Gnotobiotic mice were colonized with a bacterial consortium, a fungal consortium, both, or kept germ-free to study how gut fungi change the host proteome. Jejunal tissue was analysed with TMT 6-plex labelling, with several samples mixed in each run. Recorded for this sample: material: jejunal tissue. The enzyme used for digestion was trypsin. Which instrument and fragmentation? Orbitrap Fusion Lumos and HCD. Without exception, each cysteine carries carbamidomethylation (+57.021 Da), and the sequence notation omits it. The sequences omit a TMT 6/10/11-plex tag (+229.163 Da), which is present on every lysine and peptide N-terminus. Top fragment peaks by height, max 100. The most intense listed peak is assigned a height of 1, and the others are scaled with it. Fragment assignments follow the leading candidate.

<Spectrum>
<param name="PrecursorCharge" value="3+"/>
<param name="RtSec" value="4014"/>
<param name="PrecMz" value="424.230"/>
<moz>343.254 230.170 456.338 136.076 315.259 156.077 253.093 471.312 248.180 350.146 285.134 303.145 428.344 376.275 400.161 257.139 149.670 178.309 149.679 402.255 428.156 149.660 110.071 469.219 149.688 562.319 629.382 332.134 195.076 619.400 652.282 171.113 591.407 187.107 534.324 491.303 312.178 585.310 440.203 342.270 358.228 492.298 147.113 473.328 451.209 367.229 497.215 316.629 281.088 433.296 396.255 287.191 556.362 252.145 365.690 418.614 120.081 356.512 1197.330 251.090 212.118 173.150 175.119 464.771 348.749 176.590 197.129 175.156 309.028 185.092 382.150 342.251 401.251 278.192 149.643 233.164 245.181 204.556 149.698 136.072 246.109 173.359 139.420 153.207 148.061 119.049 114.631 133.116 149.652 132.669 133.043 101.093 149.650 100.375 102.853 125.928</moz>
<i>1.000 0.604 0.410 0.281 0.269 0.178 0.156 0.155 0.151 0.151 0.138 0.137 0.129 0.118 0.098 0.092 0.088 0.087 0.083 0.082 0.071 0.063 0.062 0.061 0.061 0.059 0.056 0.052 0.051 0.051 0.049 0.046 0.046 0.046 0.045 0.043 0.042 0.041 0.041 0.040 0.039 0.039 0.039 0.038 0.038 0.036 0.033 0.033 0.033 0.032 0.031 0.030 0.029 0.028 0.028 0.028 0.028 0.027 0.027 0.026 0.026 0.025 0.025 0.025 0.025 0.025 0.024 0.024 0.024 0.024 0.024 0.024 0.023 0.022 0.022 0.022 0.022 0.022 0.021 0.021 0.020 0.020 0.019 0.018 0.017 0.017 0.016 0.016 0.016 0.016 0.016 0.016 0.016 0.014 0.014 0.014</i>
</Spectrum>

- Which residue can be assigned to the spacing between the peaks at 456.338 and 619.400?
  Delta = 163.062; match: tyrosine (Y) (residue mass 163.063).

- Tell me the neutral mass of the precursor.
  Mass (neutral) 1269.668 Da, computed as (m/z − 1.00728) × 3.

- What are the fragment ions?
  - y1 +H, 156.077
- y2 +F, 303.145
- y3 +H, 440.203
- y5 +PD, 652.282
- b1 +L, 343.254
- b2 +L, 456.338
- b3 +Y, 619.400
- y2-H2O, 285.134
- a1, 315.259
- a2, 428.344
- a3, 591.407
- int(PDH), 350.146
- int(DHF), 400.161
- int(PDHF), 497.215
- Imm-H, 110.071
- Imm-F, 120.081
- Imm-Y, 136.076
- intact tag, 230.170

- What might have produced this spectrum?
  LLYPDHFH
ID confidence: 99%

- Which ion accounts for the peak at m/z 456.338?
  m/z 456.338 is labelled b2, which refers to the first 2 residues (LL), charge 1+.

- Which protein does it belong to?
  Serine/threonine-protein phosphatase 5 (Ppp5c, Q60676), residues 291 to 298.